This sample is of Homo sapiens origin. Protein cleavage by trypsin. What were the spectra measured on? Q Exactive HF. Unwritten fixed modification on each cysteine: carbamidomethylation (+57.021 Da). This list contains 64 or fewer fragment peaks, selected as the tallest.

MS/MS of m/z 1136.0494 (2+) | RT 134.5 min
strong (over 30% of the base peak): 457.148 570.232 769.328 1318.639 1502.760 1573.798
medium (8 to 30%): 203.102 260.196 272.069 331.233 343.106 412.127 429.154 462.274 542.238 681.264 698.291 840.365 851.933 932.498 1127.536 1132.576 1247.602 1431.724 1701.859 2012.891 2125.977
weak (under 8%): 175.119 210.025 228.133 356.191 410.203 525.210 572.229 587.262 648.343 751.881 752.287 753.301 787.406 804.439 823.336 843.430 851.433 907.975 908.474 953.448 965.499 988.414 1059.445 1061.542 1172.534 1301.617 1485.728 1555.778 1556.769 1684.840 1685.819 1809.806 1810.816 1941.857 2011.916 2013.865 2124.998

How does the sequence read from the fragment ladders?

For precursor m/z 1136.0494 and charge 2+: neutral mass 2270.084 Da.

The y series goes from the C-terminus, and its starting value is water plus a proton (19.018):
y2 260.196: +241.178 = a gap consistent with K + L/I
y3 331.233: +71.037 = A
y4 462.274: +131.041 = M
y(n) 648.343: +186.069 = a gap consistent with W, or A + D, or E + G
y(n) 804.439: +156.096 = R
y(n) 932.498: +128.059 = Q
y(n) 1061.542: +129.044 = E
y(n) 1132.576: +71.034 = A
y(n) 1247.602: +115.026 = D
y(n) 1318.639: +71.037 = A
y(n) 1431.724: +113.085 = L/I
y(n) 1502.760: +71.036 = A
y(n) 1573.798: +71.038 = A
y(n) 1701.859: +128.061 = Q
Subtract the last y ion from the whole peptide (MH+): 569.23 = unidentified residues

The b-ion series, read from the N-terminus, with a start of 1.007 (one proton):
b(n) 272.069: +271.062 = unidentified residues
b(n) 343.106: +71.037 = A
b(n) 457.148: +114.042 = N
b(n) 570.232: +113.084 = L/I
b(n) 698.291: +128.059 = Q
b(n) 769.328: +71.037 = A
b(n) 840.365: +71.037 = A
b(n) 953.448: +113.083 = L/I
b(n) 1809.806: +856.358 = unidentified residues

These singly charged ions give only part of the sequence: [gap 271.062]ANLQAALADAEQR[gap 186.069]MA[gap 241.178]. I and L are not distinguished.

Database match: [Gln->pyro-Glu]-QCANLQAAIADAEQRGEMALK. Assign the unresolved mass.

- [Gln->pyro-Glu]-QC[Carbamidomethyl]: calculated 271.063, observed 271.062
- GE: calculated 186.064, observed 186.069
- LK: calculated 241.179, observed 241.178
The peptide's calculated mass is 2270.078 Da.

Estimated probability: 99%
Interpreted peaks: 260.196 (y2) | 331.233 (y3) | 462.274 (y4) | 648.343 (y6) | 804.439 (y7) | 932.498 (y8) | 1061.542 (y9) | 1132.576 (y10) | 1247.602 (y11) | 1318.639 (y12) | 1431.724 (y13) | 1502.760 (y14) | 751.881 (y14++) | 1573.798 (y15) | 787.406 (y15++) | 1701.859 (y16) | 851.433 (y16++) | 907.975 (y17++) | 272.069 (b2) | 343.106 (b3) | 457.148 (b4) | 570.232 (b5) | 698.291 (b6) | 769.328 (b7) | 840.365 (b8) | 953.448 (b9) | 1809.806 (b17) | 1301.617 (y12-NH3) | 1485.728 (y14-NH3) | 1555.778 (y15-H2O) | 1556.769 (y15-NH3) | 1684.840 (y16-NH3) | 681.264 (b6-NH3) | 823.336 (b8-NH3) | 429.154 (a4) | 542.238 (a5) | 1127.536 (p-NH3++) | 228.133 (NL internal) | 356.191 (NLQ internal) | 851.933 (y16++ M+1) | 908.474 (y17++ M+1) | 1810.816 (b17 M+1)